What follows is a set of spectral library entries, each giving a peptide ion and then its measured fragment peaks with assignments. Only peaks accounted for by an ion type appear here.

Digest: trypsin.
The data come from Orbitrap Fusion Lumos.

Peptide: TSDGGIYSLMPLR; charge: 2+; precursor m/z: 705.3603
136.0758 20 imm. Y
161.0921 12 a2
171.0765 6 b2-H2O
175.1190 21 y1
189.0873 9 b2
201.1235 8 internal SL
230.0777 7 internal DGG
286.1050 6 b3-H2O
368.2311 12 y3-NH3
385.2575 26 y3
400.1480 10 b5-H2O
516.2968 16 y4
629.3807 14 y5
716.4135 43 y6
879.4785 100 y7
992.5630 16 y8
1049.5802 18 y9
1106.6068 28 y10
1221.6328 30 y11
1308.6675 5 y12
How sure: very strong

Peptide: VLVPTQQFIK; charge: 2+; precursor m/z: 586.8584
120.0813 9 imm. F
129.1028 21 y1-H2O
130.0867 5 y1-NH3
147.1136 10 y1
171.1137 4 internal PT-CO
185.1657 56 a2
197.1298 5 internal VP
199.1088 4 internal PT
213.1610 88 b2
260.1993 4 y2
309.1568 4 internal PTQ-H2O
312.2307 5 b3
327.1685 6 internal PTQ
407.2669 4 y3
431.2478 36 y7^2
455.2278 8 internal PTQQ
480.7831 4 y8^2
535.3255 6 y4
602.2962 15 internal PTQQF
646.3582 4 y5-NH3
663.3853 8 y5
715.3783 11 internal PTQQFI
764.4319 16 y6
843.4717 5 y7-H2O
844.4549 3 y7-NH3
861.4859 100 y7
960.5530 21 y8
How sure: very strong

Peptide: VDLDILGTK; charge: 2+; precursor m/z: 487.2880
129.1026 48 y1-H2O
130.0866 22 y1-NH3
147.1133 44 y1
187.1084 55 a2
201.1243 25 y4-NH3^2
215.1035 51 b2
229.1193 25 internal DL
248.1615 14 y2
305.1834 61 y3
342.2038 22 internal LDI
344.1469 29 internal DLD
399.2279 9 internal DILG
418.2681 47 y4
457.2338 15 internal DLDI
531.3525 44 y5
646.3801 81 y6
741.4483 9 y7-H2O
759.4634 81 y7
856.4786 13 y8-H2O
874.4911 100 y8
How sure: strong

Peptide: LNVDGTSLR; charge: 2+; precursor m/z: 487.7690
158.0926 8 y1-NH3
175.1195 36 y1
200.1403 14 a2
211.1084 25 b2-NH3
228.1350 76 b2
358.2099 7 y3-NH3
375.2352 15 y3
533.3066 99 y5
630.3264 8 y6-H2O
648.3337 100 y6
747.4017 89 y7
861.4515 55 y8
How sure: very strong